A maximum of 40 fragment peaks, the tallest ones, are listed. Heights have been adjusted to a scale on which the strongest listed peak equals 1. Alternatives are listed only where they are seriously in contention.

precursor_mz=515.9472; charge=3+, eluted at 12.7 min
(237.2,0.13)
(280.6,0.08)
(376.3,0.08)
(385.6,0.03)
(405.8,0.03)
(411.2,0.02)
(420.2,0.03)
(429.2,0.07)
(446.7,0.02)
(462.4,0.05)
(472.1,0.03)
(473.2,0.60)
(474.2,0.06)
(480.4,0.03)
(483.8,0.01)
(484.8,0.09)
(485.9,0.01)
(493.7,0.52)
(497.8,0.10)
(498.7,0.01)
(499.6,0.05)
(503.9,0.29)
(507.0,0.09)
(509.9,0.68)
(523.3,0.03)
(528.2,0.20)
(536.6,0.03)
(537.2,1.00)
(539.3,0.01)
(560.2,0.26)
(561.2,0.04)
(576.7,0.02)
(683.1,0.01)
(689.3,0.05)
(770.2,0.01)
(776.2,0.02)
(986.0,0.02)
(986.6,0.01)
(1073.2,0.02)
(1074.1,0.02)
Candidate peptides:
1. (tmt)-HTASGSSESPK(tmt) (prob. 0.99)
Intensity explained: 87%
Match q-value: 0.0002
Protein's organism: Mus musculus
Neutral mass: 1544.820 Da
Order not fixed by the main ion series: H1-A3, S4-S6
Peak labels: 237.2 [y2++] | 280.6 [y3++] | 376.3 [y1] | 385.6 [b6++] | 420.2 [b7-H2O++] | 429.2 [b7++] | 473.2 [y2] | 474.2 [y2 isotope] | 484.8 [b8-H2O++] | 493.7 [b8++] | 503.9 [y8++] | 509.9 [prec-H2O+++] | 528.2 [b9-H2O++] | 537.2 [b9++] | 539.3 [b3] | 560.2 [y3] | 561.2 [y3 isotope] | 689.3 [y4]

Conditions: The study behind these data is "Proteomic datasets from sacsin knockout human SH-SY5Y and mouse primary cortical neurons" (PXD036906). The sample under study is from Mus musculus. The protease here was trypsin. Which fragmentation method? CID. The fragment scans are low resolution (about ±0.5 m/z).